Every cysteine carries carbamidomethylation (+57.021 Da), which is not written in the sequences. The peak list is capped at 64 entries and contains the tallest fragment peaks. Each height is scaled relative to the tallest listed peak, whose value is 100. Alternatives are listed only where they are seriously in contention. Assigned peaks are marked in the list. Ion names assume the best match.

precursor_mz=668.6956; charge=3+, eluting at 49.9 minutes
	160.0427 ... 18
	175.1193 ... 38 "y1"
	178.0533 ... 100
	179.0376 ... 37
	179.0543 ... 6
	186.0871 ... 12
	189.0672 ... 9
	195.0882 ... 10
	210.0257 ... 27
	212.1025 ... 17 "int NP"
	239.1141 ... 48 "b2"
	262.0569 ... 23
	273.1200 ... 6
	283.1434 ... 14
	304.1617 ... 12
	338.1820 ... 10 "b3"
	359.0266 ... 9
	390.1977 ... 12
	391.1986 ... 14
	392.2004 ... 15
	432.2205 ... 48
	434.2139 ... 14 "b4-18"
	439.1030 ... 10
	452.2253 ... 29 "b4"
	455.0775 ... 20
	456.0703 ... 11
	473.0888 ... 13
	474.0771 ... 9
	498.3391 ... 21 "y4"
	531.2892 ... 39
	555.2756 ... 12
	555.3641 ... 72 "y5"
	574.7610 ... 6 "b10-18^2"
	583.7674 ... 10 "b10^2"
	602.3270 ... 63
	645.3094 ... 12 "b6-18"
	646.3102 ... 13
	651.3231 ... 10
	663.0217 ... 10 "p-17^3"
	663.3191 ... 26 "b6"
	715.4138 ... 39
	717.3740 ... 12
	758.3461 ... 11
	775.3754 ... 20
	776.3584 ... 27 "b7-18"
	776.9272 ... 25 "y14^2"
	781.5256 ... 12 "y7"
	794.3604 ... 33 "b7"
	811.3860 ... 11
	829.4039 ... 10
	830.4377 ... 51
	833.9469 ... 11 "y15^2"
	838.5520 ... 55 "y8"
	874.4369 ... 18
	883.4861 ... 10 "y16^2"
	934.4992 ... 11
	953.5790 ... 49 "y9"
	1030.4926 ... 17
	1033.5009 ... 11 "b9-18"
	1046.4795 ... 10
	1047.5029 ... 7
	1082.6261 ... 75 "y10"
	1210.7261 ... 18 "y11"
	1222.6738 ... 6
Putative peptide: HTVNPNMKEDGILGPIIR (99%)
Calculated mass: 2003.0622 Da | Intensity explained: 44% | Backbone bonds with an ion: 12 of 17 | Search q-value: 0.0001 | From protein: Coagulation factor V (F5, P12259) | Measured neutral mass: 2003.065 Da | Residues whose order the peaks leave open: H1-T2, P5-N6, P15-I17

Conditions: The sample under study is from Homo sapiens. Sample conditions: material: depleted plasma; treatment: adalimumab; clinical group: axial spondyloarthritis, non-responder. enzyme=trypsin. The instrument was Q Exactive HF.